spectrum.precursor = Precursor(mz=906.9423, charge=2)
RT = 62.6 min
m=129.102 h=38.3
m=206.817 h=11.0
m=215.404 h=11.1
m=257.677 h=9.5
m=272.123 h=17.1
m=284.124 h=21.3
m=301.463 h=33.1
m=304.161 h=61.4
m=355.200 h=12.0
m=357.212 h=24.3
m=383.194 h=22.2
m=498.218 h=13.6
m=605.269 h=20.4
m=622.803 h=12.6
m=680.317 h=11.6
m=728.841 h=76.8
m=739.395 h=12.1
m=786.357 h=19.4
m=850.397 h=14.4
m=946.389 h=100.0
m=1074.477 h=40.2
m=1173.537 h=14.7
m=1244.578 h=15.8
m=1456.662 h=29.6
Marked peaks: 946.389 (y7), 728.841 (y12 2+), 304.161 (y2), 1074.477 (y8), 1456.662 (y12), 357.212 (b3), 383.194 (int PDAV), 284.124 (int PDA), 605.269 (y4), 786.357 (y13 2+), 1244.578 (y10), 1173.537 (y9), 850.397 (y14 2+), 622.803 (y10 2+), 739.395 (b7), 680.317 (y11 2+)
Assignment: IKDPDAVKPEDWDER
Conf.: 99%
Mass error: +0.6 ppm | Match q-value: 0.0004 | Source protein: Calreticulin (CALR, P28491) | Location: 208-222 | Organism: Sus scrofa

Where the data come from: The sample derives from Sus scrofa domesticus. The peptides result from digestion with trypsin. Tandem mass spectra were obtained on Q Exactive HF by means of HCD fragmentation.